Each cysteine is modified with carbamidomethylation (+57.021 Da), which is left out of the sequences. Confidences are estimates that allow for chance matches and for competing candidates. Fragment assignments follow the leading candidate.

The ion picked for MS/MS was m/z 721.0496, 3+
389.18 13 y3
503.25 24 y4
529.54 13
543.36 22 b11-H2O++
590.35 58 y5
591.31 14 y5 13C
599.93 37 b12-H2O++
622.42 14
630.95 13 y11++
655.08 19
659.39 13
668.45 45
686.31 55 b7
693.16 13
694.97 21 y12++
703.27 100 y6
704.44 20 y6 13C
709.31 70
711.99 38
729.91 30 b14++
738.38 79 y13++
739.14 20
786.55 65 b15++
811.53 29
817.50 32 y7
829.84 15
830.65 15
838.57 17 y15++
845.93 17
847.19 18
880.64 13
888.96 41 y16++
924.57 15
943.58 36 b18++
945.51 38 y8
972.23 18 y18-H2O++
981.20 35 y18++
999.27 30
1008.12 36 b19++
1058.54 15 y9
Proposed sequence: AEALTSISQTTLQNLSNLEK
Estimated confidence: 99%
Modifications: none
Intensity explained: 67%
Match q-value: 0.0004
Protein match: D-lactate dehydrogenase (ldhA, P52643)
Position in protein: 301-320
Species: Escherichia coli
Neutral mass: 2160.127 Da
Termini: one end was not made by the enzyme

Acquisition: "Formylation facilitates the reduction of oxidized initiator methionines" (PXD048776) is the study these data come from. Taxonomy: Escherichia coli. Experimental condition: method: C18 nanoLC, Orbitrap Fusion Lumos, positive mode, DDA CID. Enzyme used for proteolysis: trypsin. For these spectra the fragmentation method was CID. Expect fragment mass errors of up to 0.5 m/z.